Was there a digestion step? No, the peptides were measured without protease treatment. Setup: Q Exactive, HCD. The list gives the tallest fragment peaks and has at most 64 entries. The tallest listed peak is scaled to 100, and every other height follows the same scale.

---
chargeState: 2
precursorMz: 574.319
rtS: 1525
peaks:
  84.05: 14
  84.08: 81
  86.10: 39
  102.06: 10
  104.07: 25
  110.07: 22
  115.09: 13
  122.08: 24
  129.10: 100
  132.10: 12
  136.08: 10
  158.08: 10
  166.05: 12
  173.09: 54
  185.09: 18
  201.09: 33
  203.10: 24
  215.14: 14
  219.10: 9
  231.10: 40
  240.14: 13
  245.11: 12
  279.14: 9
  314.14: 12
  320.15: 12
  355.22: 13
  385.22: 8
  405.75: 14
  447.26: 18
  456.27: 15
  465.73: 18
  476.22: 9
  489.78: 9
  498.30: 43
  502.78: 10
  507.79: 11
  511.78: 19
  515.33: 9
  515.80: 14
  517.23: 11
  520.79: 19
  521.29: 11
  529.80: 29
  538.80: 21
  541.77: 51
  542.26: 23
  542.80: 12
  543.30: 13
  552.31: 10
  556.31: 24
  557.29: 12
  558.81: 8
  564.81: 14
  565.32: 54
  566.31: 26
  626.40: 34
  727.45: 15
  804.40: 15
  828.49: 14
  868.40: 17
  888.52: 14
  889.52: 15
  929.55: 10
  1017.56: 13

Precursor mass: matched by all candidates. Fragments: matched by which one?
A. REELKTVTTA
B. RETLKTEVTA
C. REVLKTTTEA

Answer: C

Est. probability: 0.99
Peak assignments: 219.10 y2 | 320.15 y3 | 385.22 b3 | 498.30 b4 | 626.40 b5 | 727.45 b6 | 828.49 b7 | 929.55 b8 | 529.80 b9 2+ | 201.09 y2-H2O | 355.22 b6-H2O 2+ | 405.75 b7-H2O 2+ | 456.27 b8-H2O 2+ | 520.79 b9-H2O 2+ | 521.29 b9-NH3 2+ | 565.32 parent-H2O 2+ | 84.05 immonium E-H2O | 84.08 immonium K-NH3 | 86.10 immonium L/I | 102.06 immonium E